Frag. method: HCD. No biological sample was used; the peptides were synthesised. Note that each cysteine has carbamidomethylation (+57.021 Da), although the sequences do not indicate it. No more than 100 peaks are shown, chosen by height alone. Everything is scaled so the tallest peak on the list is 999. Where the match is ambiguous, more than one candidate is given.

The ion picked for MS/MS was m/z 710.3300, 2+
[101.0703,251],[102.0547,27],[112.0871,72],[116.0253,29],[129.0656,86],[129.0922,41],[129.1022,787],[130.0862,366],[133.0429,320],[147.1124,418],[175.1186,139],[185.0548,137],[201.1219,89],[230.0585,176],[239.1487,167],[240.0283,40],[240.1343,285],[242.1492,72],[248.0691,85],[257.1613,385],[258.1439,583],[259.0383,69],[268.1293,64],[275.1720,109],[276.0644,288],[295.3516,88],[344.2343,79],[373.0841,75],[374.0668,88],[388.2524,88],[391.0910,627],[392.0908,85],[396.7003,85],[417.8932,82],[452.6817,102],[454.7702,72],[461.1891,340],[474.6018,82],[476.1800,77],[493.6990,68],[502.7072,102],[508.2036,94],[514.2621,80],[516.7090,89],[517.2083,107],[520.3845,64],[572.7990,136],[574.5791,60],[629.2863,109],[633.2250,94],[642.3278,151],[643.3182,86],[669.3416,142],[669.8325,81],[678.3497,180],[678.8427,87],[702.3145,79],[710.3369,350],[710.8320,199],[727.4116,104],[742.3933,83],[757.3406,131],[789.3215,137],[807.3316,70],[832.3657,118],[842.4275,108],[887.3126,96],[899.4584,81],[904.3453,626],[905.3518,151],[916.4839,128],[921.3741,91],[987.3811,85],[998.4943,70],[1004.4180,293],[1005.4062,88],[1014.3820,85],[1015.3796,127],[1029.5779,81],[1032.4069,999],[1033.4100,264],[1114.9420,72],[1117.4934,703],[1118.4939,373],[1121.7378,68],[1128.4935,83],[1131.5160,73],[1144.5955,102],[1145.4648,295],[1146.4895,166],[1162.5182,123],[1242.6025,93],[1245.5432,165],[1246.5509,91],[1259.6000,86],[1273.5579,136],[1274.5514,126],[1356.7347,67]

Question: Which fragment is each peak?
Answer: 101.0703 Q immonium | 102.0547 E immonium | 112.0871 R-NH3 immonium | 129.1022 y1-H2O | 130.0862 y1-NH3 | 133.0429 a1 | 147.1124 y1 | 242.1492 int. QI | 248.0691 a2 | 257.1613 y2-H2O | 258.1439 y2-NH3 | 275.1720 y2 | 276.0644 b2 | 373.0841 b3-H2O | 388.2524 y3 | 391.0910 b3 | 392.0908 b3 iso1 | 452.6817 b7 2+ | 514.2621 int. DIER | 516.7090 b8 2+ | 517.2083 b8 2+ iso1 | 572.7990 y9 2+ | 633.2250 b5 | 789.3215 b6 | 887.3126 b7-NH3 | 899.4584 y7-NH3 | 904.3453 b7 | 905.3518 b7 iso1 | 916.4839 y7 | 1014.3820 b8-H2O | 1015.3796 b8-NH3 | 1029.5779 y8 | 1032.4069 b8 | 1033.4100 b8 iso1 | 1144.5955 y9 | 1242.6025 y10-NH3 | 1259.6000 y10 | 1273.5579 b10 | 1274.5514 b10 iso1

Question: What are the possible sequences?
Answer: CDDIERDQIQK (confidence 0.99)

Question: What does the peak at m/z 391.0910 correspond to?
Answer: m/z 391.0910: b3, the first 3 residues (CDD), charge 1+.

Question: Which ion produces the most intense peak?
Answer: m/z 1032.4069 is labelled b8, which refers to the first 8 residues (CDDIERDQ), charge 1+.

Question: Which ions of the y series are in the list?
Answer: y1, y2, y3, y7, y8, y9 and y10.

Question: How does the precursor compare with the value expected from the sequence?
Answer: Calculated m/z: 710.3303; error: -0.4 ppm.